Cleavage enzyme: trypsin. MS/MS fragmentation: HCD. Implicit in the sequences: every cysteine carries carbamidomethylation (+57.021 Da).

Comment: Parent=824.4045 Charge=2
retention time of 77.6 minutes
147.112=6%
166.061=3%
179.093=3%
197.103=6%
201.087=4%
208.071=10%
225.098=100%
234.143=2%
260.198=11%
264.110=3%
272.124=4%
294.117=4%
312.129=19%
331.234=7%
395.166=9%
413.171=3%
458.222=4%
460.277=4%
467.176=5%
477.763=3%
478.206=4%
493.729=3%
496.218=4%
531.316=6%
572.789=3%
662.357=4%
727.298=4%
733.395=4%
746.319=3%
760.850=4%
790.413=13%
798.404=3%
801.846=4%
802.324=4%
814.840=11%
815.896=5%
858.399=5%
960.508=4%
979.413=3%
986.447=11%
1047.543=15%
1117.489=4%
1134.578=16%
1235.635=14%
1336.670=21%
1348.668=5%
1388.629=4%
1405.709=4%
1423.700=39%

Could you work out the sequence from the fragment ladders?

Taking the precursor at m/z 824.4045 with its charge of 2+, we get a neutral mass of 1646.794 Da.

From the C-terminus, the y series, with water plus one proton (19.018) as its origin:
y1 147.112: +128.094 = K
y2 260.198: +113.086 = L/I
y3 331.234: +71.036 = A
y4 460.277: +129.043 = E
y5 531.316: +71.039 = A
y6 662.357: +131.041 = M
y7 733.395: +71.038 = A
y8 790.413: +57.018 = G
y10 960.508: +170.095 = a gap that fits A + V, or G + L/I (order open)
y11 1047.543: +87.035 = S
y12 1134.578: +87.035 = S
y13 1235.635: +101.057 = T
y14 1336.670: +101.035 = T
y15 1423.700: +87.030 = S
The gap from the last y ion to the whole peptide (MH+) is 224.10, which corresponds to a gap that fits H + S (order open)

b ladder, starting at 1.007 for a proton, read from the N-terminus:
b2 225.098: +224.091 = a gap that fits H + S (order open)
b3 312.129: +87.031 = S
b4 413.171: +101.042 = T
b(n) 858.399: +445.228 = an unassigned stretch
b(n) 986.447: +128.048 = a gap that fits Q, or A + G (order open)
b(n) 1117.489: +131.042 = M

So far the sequence reads [gap 224.091]STTSS[gap 170.095]GAMAEALK, with masses in place of the unread parts. Read L as L or I.

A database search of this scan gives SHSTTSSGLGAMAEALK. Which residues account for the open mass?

224.091 = SH (calculated 224.091)
170.095 = GL (calculated 170.106)
Total: 1646.793 Da calculated, 1646.794 Da from the precursor.

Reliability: 0.99
Interpreted peaks: 147.112 y1 | 197.103 a2 | 201.087 int. AE | 225.098 b2 | 260.198 y2 | 272.124 int. AEA | 294.117 b3-18 | 312.129 b3 | 331.234 y3 | 395.166 b4-18 | 413.171 b4 | 460.277 y4 | 493.729 b11^2 | 496.218 b5-18 | 531.316 y5 | 662.357 y6 | 727.298 b8-18 | 733.395 y7 | 790.413 y8 | 815.896 p-17^2 | 858.399 b9 | 960.508 y10 | 986.447 b11 | 1047.543 y11 | 1117.489 b12 | 1134.578 y12 | 1235.635 y13 | 1336.670 y14 | 1388.629 b15 | 1405.709 y15-18 | 1423.700 y15